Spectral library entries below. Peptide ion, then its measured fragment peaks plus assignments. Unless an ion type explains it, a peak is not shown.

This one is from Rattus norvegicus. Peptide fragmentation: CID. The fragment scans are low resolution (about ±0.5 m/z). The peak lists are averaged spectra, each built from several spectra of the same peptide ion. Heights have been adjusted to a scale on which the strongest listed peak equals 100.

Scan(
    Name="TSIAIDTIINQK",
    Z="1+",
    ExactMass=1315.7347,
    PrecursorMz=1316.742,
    mz=np.array([502.40,615.40,684.30,716.40,797.30,798.20,815.50,831.40,910.40,911.40,928.40,944.60,1015.60,1128.60,1152.60,1170.50,1171.40,1298.70,1299.60]),
    intensity=np.array([28,10,14,54,37,6,15,22,17,5,9,12,18,9,8,23,6,68,100]),
    annotation=["y4","y5","b7-H2O","y6","b8-H2O","b8-H2O M+1","b8","y7","b9-H2O","b9-H2O M+1","b9","y8","y9","y10","b11-H2O","b11","b11 M+1","prec-H2O","prec-NH3"]
)
Confidence: 99%